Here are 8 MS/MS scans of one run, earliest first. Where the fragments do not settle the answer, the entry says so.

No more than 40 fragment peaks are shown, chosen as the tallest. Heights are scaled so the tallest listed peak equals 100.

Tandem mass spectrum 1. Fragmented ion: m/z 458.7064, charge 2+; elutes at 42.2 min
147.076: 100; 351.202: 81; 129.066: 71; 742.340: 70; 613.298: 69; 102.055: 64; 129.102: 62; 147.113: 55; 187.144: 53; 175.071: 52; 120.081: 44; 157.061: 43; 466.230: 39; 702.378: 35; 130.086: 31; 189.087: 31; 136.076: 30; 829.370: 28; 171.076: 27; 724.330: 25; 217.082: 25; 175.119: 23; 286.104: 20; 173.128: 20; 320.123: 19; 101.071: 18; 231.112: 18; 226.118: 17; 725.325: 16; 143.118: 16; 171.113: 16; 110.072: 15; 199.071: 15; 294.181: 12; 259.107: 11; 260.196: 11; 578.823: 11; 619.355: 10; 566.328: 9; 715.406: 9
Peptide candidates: {"SSEFDGFK": "99%"}
Backbone bonds with an ion: 7 of 7
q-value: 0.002
Peptide ends: one end was not made by the enzyme
Residues whose order the peaks leave open: none
Peak annotations: 147.076 a2, 351.202 y3, 742.340 y6, 613.298 y5, 102.055 immonium E, 129.102 y1-H2O, 147.113 y1, 175.071 b2, 120.081 immonium F, 157.061 b2-H2O, 466.230 y4, 130.086 y1-NH3, 189.087 int. SE-CO, 829.370 y7, 724.330 y6-H2O, 217.082 int. SE, 286.104 b3-H2O, 320.123 int. FDG, 199.071 int. SE-H2O, 294.181 y2

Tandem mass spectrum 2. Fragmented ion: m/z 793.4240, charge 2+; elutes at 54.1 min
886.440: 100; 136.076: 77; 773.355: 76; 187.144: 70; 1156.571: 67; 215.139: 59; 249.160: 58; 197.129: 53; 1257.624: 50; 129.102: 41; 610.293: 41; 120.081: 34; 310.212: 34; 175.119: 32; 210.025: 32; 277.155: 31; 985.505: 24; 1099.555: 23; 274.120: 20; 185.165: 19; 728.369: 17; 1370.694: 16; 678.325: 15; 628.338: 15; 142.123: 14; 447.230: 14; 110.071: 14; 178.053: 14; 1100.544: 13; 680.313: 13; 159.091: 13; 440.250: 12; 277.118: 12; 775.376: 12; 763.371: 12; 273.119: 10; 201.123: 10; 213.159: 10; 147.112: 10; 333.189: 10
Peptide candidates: {"ITLTGNVLYYNGTR with an M+1 precursor": "99%"}
Backbone bonds with an ion: 11 of 13
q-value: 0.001
Residues whose order the peaks leave open: I1-T2, G12-T13
Peak annotations: 886.440 y7, 136.076 immonium Y, 773.355 y6, 187.144 a2, 1156.571 y10, 215.139 b2, 249.160 int. LY-CO, 197.129 b2-H2O, 1257.624 y11, 610.293 y5, 310.212 b3-H2O, 175.119 y1, 277.155 int. LY, 985.505 y8, 1099.555 y9, 185.165 int. VL-CO, 1370.694 y12, 447.230 y4, 273.119 int. TGN, 213.159 int. VL, 333.189 y3

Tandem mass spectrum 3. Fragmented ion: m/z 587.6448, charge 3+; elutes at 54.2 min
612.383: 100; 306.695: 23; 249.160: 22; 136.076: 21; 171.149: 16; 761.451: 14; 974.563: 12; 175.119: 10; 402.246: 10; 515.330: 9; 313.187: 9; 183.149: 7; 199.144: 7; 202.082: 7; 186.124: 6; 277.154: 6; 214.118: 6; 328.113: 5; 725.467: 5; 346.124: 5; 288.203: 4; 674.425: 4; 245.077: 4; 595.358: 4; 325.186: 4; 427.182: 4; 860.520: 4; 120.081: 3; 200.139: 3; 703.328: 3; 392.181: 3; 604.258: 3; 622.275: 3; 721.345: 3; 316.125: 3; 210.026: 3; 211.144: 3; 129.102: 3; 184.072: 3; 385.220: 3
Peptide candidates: {"YIDETVNSNIPINLR": "99%"}
Backbone bonds with an ion: 10 of 14
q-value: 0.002
Peptide ends: one end was not made by the enzyme
Residues whose order the peaks leave open: Y1-I2, E4-T5, N7-N9
Peak annotations: 612.383 y5, 306.695 y5++, 249.160 a2, 136.076 immonium Y, 175.119 y1, 402.246 y3, 515.330 y4, 183.149 int. IP-CO, 202.082 int. NS, 186.124 int. VN-CO, 277.154 b2, 214.118 int. VN, 328.113 int. DET-H2O, 725.467 y6, 346.124 int. DET, 288.203 y2, 245.077 int. DE, 595.358 y5-NH3, 325.186 int. NIP, 703.328 b6-H2O, 392.181 b3, 604.258 b5-H2O, 622.275 b5, 721.345 b6, 316.125 int. NSN, 211.144 int. IP, 184.072 int. NS-H2O, 385.220 y3-NH3

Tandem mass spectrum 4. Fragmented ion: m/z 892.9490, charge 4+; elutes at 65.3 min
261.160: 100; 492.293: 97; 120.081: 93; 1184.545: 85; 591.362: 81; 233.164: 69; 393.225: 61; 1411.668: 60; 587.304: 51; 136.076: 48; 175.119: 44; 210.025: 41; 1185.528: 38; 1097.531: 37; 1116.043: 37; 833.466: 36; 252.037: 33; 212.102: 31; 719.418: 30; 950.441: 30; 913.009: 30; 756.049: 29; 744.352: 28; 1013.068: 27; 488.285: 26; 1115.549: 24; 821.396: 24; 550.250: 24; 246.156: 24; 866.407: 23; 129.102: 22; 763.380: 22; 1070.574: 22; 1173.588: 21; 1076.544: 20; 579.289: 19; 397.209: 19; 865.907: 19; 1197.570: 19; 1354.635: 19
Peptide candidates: {"FSQMLHPIFEEASNVIKEEYPNENQVVFAR with an M+3 precursor": "65%", "FSQMLHPIFEEASN[+0.9840]VIKEEYPNENQVVFAR with an M+2 precursor": "25%"}
Peak annotations, assuming the first: 261.160 int. IF, 492.293 y4, 120.081 immonium F, 591.362 y5, 233.164 int. IF-CO, 393.225 y3, 587.304 y10++, 136.076 immonium Y, 175.119 y1, 1116.043 b19++ M+1, 833.466 y7, 212.102 int. PN, 719.418 y6, 744.352 b6, 1115.549 b19++, 550.250 int. KEEY, 246.156 y2, 866.407 b15++ M+1, 1076.544 y9, 865.907 b15++

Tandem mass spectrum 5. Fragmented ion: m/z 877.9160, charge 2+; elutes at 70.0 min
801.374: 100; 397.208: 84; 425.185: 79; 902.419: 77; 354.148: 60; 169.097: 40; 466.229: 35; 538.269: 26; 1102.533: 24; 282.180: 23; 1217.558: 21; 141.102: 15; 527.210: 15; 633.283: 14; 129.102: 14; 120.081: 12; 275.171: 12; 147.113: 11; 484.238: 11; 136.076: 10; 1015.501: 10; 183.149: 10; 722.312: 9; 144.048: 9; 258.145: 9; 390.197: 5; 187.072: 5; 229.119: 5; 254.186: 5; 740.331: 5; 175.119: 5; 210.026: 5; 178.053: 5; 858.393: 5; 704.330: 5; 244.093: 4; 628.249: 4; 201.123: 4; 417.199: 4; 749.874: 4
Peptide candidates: {"C[+39.9949]IPALDSITPANEDQK": "75%"}
Peak annotations: 801.374 y7, 397.208 int. PALD, 425.185 b4, 902.419 y8, 354.148 b3, 169.097 int. PA, 538.269 b5, 1102.533 y10, 282.180 int. IPA, 1217.558 y11, 141.102 int. PA-CO, 527.210 int. PANED, 633.283 y5, 129.102 y1-H2O, 275.171 y2, 147.113 y1, 484.238 int. PALDS, 1015.501 y9, 722.312 b7-H2O, 258.145 y2-NH3, 390.197 y3, 229.119 int. LD, 740.331 b7, 244.093 int. NE, 201.123 int. SI, 417.199 int. DSIT, 749.874 y14++

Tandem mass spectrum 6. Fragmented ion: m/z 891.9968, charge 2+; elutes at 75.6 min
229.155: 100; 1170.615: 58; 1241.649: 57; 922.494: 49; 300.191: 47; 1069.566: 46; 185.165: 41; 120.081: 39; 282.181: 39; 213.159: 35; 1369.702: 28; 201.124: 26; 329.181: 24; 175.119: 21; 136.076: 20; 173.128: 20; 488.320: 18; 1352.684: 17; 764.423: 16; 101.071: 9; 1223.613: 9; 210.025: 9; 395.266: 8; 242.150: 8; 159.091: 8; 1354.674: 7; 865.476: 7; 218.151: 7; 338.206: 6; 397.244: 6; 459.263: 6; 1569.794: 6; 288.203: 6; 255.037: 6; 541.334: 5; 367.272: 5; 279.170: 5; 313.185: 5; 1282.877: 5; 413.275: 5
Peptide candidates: {"VLSLQATFGTFESILR with an M+1 precursor": "99%"}
Backbone bonds with an ion: 12 of 15
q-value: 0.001
Residues whose order the peaks leave open: V1-L2, F11-E12, S13-I14
Peak annotations: 1170.615 y10, 1241.649 y11, 922.494 y8, 300.191 b3, 1069.566 y9, 185.165 a2, 120.081 immonium F, 282.181 b3-H2O, 213.159 b2, 1369.702 y12, 201.124 int. LS, 329.181 int. SLQ, 175.119 y1, 173.128 int. LS-CO, 488.320 y4, 1352.684 y12-NH3, 764.423 y6, 101.071 immonium Q, 395.266 b4-H2O, 242.150 int. LQ, 865.476 y7, 288.203 y2, 541.334 b5, 313.185 int. LQA, 413.275 b4

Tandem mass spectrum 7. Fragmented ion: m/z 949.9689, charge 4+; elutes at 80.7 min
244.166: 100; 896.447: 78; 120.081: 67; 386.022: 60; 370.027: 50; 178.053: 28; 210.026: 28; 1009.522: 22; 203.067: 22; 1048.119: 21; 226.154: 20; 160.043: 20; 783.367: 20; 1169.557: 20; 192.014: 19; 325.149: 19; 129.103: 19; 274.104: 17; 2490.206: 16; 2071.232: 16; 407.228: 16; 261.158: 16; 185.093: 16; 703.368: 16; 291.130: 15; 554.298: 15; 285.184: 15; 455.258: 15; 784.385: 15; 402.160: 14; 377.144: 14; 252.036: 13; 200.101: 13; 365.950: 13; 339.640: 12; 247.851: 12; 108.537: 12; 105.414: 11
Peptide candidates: {"SDAQPSVFLFQPSLDELHTGSASIVC[+57.0215]ILNDFYPK with an M+1 precursor": "85%", "SDAQPSVFLFQ[+0.9840]PSLDELHTGSASIVC[+57.0215]ILNDFYPK": "5%"}
Backbone bonds with an ion: 10 of 33
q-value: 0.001
Residues whose order the peaks leave open: S1-D2, P5-V25, N29-D30, P33-K34
Peak annotations, assuming the first: 244.166 y2, 896.447 y7, 120.081 immonium F, 1009.522 y8, 203.067 b2, 226.154 y2-H2O, 783.367 y6, 1169.557 y9, 129.103 y1-H2O, 274.104 b3, 407.228 y3, 261.158 int. FL, 185.093 int. PS, 554.298 y4, 402.160 b4, 377.144 int. NDF, 200.101 int. AQ

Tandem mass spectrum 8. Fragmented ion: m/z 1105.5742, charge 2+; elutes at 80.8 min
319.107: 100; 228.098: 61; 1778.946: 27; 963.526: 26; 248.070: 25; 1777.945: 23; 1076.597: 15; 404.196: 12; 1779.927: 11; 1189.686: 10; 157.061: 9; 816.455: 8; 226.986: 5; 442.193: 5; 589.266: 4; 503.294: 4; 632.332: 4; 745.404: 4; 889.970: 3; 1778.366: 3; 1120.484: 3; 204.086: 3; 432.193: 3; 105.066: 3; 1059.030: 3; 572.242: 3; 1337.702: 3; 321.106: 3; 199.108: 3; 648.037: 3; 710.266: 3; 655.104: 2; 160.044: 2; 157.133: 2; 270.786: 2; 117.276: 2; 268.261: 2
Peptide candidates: {"SC[+57.0215]AIPTENFLIFALENTLR with an M+1 precursor": "98%"}
Backbone bonds with an ion: 9 of 18
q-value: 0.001
Residues whose order the peaks leave open: S1-C2, P5-F9, A13-L14, N16-R19
Peak annotations: 319.107 b3, 1778.946 y15 M+1, 963.526 y8, 248.070 b2, 1777.945 y15, 1076.597 y9, 404.196 a4, 1189.686 y10, 816.455 y7, 442.193 int. PTEN, 503.294 y4, 632.332 y5, 432.193 b4, 199.108 int. PT

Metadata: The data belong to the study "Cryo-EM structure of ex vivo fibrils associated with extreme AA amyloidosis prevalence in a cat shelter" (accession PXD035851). Sample from Felis catus. AA amyloid fibrils were extracted post-mortem from the kidney of a domestic short hair cat that died of renal failure in a shelter with high AA amyloidosis prevalence. The fibril extract was analysed by cryo-EM for structure and by LC-MS/MS to identify the fibril protein (serum amyloid A). There is a single proteomics run and no comparison groups. Kidney amyloid fibrils extracted by collagenase digestion, Tris-EDTA homogenisation and water extraction; urea/DTT solubilised, alkylated, trypsin digested, C18 cleanup; nanoLC C18 70 min gradient, Q Exactive positive mode, top-10 HCD DDA. The sample: strain: domestic short hair; material: kidney; health: AA amyloidosis with renal failure; setting: animal shelter. The proteins underwent trypsin digestion. The peptide ions were fragmented by HCD; the mass spectrometer was Q Exactive.